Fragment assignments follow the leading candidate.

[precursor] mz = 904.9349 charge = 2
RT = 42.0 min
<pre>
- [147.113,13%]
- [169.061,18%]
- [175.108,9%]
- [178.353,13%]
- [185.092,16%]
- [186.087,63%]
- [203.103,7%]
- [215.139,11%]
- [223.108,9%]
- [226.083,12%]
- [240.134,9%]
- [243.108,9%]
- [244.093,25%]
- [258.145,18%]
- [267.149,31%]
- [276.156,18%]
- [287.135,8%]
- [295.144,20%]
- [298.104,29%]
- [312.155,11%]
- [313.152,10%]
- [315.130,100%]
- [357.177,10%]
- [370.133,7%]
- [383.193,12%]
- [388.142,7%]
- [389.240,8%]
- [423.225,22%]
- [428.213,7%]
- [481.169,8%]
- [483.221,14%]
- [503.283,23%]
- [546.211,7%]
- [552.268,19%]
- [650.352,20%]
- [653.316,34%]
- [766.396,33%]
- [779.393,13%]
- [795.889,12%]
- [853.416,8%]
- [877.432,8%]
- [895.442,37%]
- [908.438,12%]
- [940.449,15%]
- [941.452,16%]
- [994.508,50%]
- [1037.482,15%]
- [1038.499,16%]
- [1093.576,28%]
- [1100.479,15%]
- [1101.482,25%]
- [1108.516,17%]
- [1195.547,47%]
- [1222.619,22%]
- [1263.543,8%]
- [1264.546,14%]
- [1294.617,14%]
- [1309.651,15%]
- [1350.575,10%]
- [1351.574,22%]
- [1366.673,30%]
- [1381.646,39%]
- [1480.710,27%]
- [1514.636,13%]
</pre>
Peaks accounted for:
- 147.113: y1 +K
- 276.156: y2 +E
- 389.240: y3 +I
- 503.283: y4 +N
- 650.352: y5 +F
- 779.393: y6 +E
- 908.438: y7 +E
- 1037.482: y8 +E
- 1108.516: y9 +A
- 1195.547: y10 +S
- 1294.617: y11 +V
- 1381.646: y12 +S
- 186.087: b2 +AN
- 315.130: b3 +E
- 428.213: b4 +I
- 258.145: y2-18
- 169.061: b2-17
- 298.104: b3-17
- 287.135: a3
- 357.177: internal NEI
Putative IDs:
  ANEISVSAEEEFNIEK - confident, 99%
Modified residues: none; Chemical formula: C77H121N19O31; Mass error: +4.2 ppm; Intensity explained: 40%; From protein: V-type proton ATPase subunit E1 (VHA-E1, Q39258); Organism: Arabidopsis thaliana; Residues the ladder does not order: A1-N2

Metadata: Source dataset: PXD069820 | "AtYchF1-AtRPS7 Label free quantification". Taxonomy: Arabidopsis thaliana. Recorded for this sample: material: whole seedlings; time: 11 days old. Digestion was done with trypsin. Instrument = Orbitrap Fusion Lumos; fragmentation = HCD.